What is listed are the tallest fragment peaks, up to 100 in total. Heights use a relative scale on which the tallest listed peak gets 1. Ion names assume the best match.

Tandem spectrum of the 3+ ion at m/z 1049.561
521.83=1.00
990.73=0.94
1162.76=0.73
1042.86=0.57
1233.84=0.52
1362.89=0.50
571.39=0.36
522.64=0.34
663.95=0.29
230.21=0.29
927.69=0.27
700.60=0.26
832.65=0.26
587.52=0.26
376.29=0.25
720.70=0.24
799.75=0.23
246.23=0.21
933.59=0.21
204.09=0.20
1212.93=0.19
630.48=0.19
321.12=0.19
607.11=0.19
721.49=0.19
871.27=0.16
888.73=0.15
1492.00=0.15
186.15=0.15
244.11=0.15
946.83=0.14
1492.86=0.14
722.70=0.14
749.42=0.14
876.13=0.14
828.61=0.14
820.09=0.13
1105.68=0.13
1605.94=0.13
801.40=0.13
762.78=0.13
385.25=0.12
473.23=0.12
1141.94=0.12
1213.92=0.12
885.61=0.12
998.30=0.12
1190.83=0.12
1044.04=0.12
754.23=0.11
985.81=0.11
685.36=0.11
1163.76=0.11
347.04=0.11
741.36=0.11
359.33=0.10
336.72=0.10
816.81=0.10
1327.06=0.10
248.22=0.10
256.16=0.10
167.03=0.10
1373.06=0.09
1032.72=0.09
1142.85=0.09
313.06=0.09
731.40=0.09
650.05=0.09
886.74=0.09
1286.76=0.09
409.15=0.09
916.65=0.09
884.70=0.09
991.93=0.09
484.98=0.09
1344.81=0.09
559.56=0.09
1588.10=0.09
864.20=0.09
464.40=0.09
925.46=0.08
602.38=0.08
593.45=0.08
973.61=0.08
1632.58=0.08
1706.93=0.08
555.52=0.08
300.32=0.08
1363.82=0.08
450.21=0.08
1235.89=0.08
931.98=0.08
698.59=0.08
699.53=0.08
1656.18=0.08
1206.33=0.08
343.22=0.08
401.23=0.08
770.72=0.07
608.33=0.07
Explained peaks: y2 = 246.23, y3 = 359.33, b4++ = 464.40, b5++ = 521.83, y5 or a1 = 559.56, b6++ = 571.39, b1 = 587.52, b7++ = 607.11, y6 = 630.48, b2 = 700.60, y7 = 731.40, b3 = 799.75, b11++ = 828.61, y8 = 832.65, y9-NH3 = 916.65, b4 = 927.69, y9 = 933.59, y10-NH3 = 973.61, y10 = 990.73, y10 13C = 991.93, b5 = 1042.86, b5 13C = 1044.04, y11 = 1105.68, b6 = 1141.94, b6 13C = 1142.85, y12 = 1162.76, y12 13C = 1163.76, b7 = 1212.93, b7 13C = 1213.92, y13 = 1233.84, b8 = 1327.06, y14 = 1362.89, y14 13C = 1363.82, y15 = 1492.00, y15 13C = 1492.86, y16 = 1605.94, b11 = 1656.18, y17 = 1706.93
Proposed sequence: (+229.16)-K(+229.16)LVQDVANNTNEEAGDGTTTATVLAR (high)
Mods: a TMT 6/10/11-plex tag on the N-terminus and a TMT 6/10/11-plex tag on K1
Calculated monoisotopic mass: 3145.6621 Da
Intensity explained: 55%
From protein: 60 kDa heat shock protein, mitochondrial (HSPD1, P10809)

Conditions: The sample was taken from Homo sapiens. Proteins were digested with trypsin. Spectra were recorded on Orbitrap Fusion using HCD fragmentation. Fragment tolerance: 0.5 m/z.